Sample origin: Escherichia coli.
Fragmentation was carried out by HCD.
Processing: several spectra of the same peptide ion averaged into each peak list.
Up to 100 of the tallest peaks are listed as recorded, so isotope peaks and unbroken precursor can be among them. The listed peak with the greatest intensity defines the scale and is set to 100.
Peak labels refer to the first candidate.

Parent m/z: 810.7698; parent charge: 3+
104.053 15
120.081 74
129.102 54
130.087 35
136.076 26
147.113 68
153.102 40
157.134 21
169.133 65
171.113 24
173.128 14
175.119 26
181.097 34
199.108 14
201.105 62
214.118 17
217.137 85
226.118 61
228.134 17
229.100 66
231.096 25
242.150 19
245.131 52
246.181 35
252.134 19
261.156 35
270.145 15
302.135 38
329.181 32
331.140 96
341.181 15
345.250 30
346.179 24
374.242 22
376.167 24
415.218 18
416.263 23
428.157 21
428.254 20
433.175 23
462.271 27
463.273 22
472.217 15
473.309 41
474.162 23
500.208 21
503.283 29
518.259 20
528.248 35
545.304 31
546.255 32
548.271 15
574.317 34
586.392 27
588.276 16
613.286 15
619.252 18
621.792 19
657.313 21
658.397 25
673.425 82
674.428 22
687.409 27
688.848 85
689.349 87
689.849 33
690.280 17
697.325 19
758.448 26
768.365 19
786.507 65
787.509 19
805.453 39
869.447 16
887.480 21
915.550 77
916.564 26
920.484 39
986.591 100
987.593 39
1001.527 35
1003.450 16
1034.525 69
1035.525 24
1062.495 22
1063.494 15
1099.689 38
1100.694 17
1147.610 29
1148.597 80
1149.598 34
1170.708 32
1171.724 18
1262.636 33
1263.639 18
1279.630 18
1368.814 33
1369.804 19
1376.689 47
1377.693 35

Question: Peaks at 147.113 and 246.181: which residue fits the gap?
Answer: Gap of 99.068 observed, consistent with residue mass 99.068 for valine (V).

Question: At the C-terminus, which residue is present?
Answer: Lysine, K.

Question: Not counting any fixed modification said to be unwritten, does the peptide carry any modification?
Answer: No, none.

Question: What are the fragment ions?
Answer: {"104.053": "immonium M", "120.081": "immonium F", "129.102": "y1-18", "130.087": "y1-17", "147.113": "y1", "173.128": "y3^2", "217.137": "a2", "245.131": "b2", "246.181": "y2", "252.134": "internal PTA-18", "270.145": "internal PTA", "302.135": "internal TEA", "329.181": "internal SIQ", "345.250": "y3", "346.179": "b3", "428.254": "internal SIQV", "433.175": "internal MTEA", "473.309": "y4", "518.259": "a5", "528.248": "b5-18", "546.255": "b5", "586.392": "y5", "673.425": "y6", "674.428": "y6 13C", "786.507": "y7", "787.509": "y7 13C", "915.550": "y8", "916.564": "y8 13C", "986.591": "y9", "987.593": "y9 13C", "1062.495": "b10", "1063.494": "b10 13C", "1170.708": "y11", "1171.724": "y11 13C", "1368.814": "y13", "1369.804": "y13 13C"}

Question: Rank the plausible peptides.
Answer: LMTEAPSFANPTALAELSIQVVK
Assignment confidence: near certain, 99%

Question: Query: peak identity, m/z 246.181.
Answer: The signal at m/z 246.181 is annotated y2: the last 2 residues (VK), charge 1+.